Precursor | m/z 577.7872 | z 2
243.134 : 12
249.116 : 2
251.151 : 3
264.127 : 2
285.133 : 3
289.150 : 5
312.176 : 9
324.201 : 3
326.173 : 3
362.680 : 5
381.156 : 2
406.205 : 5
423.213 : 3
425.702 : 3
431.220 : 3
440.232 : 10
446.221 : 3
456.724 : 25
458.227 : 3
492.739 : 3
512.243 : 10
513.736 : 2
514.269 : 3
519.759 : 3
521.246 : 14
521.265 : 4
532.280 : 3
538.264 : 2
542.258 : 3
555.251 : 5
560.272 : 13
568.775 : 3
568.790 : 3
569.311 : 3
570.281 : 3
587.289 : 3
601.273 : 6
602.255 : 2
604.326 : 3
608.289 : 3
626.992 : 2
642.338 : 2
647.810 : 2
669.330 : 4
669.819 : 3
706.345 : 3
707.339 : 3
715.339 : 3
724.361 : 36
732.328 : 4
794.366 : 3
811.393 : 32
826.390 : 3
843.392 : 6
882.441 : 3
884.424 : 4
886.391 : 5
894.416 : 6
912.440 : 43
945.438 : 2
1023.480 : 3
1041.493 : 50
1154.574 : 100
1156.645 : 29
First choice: LETSFHQHR (99%)
Modifications: none
Formula: C50H75N17O15
Theoretical neutral mass: 1153.5629 Da
Share of listed intensity explained: 73%
Bond coverage: 7 of 8
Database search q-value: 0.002
Source protein: Cytospin-B (Specc1, Q5SXY1)
Cleavage: one end was not made by the enzyme
Assigned peaks:
- 243.13: b2
- 285.13: FH internal
- 289.15: y4(2+)
- 312.18: y2
- 326.17: b3-H2O
- 362.68: y5(2+)
- 406.21: y6(2+)
- 423.21: y3-NH3
- 440.23: y3
- 456.72: y7(2+)
- 512.24: y8-H2O(2+)
- 521.25: y8(2+)
- 560.27: b5-H2O
- 568.79: p-H2O(2+)
- 707.34: y5-NH3
- 715.34: b6
- 724.36: y5
- 794.37: y6-NH3
- 811.39: y6
- 843.39: b7
- 894.42: y7-H2O
- 912.44: y7
- 1023.48: y8-H2O
- 1041.49: y8
- 1154.57: p

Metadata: Material from Mus musculus was analysed. Recorded for this sample: material: bone marrow myeloma cells; treatment: immunoprecipitation with anti-YBX1 antibody; extract: YBX1 immunoprecipitate, in-gel trypsin digest. Protein cleavage by trypsin. MS/MS on Q Exactive HF, fragmentation by CID.